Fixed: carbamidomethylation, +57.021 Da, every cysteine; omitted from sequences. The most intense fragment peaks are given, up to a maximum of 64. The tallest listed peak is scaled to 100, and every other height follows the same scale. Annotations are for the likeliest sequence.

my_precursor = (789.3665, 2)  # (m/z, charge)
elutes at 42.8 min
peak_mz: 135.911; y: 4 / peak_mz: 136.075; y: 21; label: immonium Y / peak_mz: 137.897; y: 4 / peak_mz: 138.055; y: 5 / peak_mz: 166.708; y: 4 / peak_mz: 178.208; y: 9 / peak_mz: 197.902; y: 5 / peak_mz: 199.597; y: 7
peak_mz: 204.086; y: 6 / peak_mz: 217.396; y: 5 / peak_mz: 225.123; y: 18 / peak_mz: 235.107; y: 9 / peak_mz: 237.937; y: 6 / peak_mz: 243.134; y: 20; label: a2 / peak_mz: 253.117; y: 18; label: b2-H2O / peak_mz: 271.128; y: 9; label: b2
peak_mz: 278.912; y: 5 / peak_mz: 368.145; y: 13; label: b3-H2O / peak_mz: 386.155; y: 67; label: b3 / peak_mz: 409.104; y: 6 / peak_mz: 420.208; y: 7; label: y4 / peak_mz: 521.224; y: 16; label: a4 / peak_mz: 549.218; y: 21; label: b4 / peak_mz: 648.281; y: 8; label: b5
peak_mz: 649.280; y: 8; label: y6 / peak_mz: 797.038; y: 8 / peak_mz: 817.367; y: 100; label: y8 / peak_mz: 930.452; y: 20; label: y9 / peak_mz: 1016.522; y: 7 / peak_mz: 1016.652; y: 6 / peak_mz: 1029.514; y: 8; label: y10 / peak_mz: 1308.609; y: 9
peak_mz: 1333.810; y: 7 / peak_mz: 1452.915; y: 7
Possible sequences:
#1 (ac)-EVDYVIPANDDASK, probability 0.85
PTMs: acetylation on the N-terminus | Elemental formula: C68H104N16O27 | Calculated monoisotopic mass: 1576.7257 Da | Matched intensity: 71% | Bond coverage: 7 of 13 | Protein match: Small ribosomal subunit protein uS2 (rpsB, A5FJG9) | Location: 196-209 | Observed mass: 1576.718 Da | Order not shown by the fragments: E1-V2, P7-A8, N9-D10, D11-K14

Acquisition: The biological source of the sample is Flavobacterium johnsoniae UW101. Sample details: strain: UW101; extract: SDS-PAGE gel bands, trypsin digest. The digesting enzyme was trypsin. The peptides were measured on Orbitrap Fusion Lumos.